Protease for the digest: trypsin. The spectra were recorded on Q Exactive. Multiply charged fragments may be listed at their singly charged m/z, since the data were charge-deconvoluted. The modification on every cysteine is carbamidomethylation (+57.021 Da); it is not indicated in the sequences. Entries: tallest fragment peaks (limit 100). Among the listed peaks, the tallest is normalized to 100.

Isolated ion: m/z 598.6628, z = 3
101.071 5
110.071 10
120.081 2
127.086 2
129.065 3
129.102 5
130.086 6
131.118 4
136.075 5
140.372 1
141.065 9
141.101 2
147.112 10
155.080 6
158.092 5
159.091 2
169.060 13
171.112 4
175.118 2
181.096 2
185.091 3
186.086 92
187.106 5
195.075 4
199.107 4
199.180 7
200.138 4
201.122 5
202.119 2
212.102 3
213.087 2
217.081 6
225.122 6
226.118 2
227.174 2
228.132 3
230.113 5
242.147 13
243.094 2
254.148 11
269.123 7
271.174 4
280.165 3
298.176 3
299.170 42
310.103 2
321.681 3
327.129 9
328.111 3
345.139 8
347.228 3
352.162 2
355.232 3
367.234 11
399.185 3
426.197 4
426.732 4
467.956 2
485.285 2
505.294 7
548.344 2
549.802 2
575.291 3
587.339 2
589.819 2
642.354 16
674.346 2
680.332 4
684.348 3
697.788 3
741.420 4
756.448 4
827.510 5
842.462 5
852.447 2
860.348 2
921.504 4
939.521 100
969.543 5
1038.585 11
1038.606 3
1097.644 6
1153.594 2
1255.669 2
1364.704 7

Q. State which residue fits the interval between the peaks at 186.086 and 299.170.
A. It works out to 113.084, which fits leucine or isoleucine (L/I) (residue mass 113.084).

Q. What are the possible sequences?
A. ANLLQTDVPTVHSASLK - confident

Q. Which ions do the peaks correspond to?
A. {"y1": 147.112, "y3": 347.228, "y5": 505.294, "y6": 642.354, "y6²⁺": 321.681, "y7": 741.420, "y8": 842.462, "y9": 939.521, "y10": 1038.585, "b2": 186.086, "b3": 299.170, "y1-H2O": 129.102, "y1-NH3": 130.086, "y4-NH3²⁺": 201.122, "y9-H2O": 921.504, "y13-H2O": 1364.704, "b2-NH3": 169.060, "a2": 158.092, "a3": 271.174, "internal PT-CO": 171.112, "internal PT-H2O": 181.096, "internal PT": 199.107, "internal LL-CO": 199.180, "internal NL-CO": 200.138, "internal QT-CO": 202.119, "internal QT-H2O": 212.102, "internal TD": 217.081, "internal LL": 227.174, "internal NL": 228.132, "internal QT": 230.113, "internal LQ": 242.147, "internal VPT-H2O": 280.165, "internal VPT": 298.176, "internal QTD-H2O": 327.129, "internal QTD": 345.139, "internal LLQ": 355.232, "imm. Q": 101.071, "imm. H": 110.071}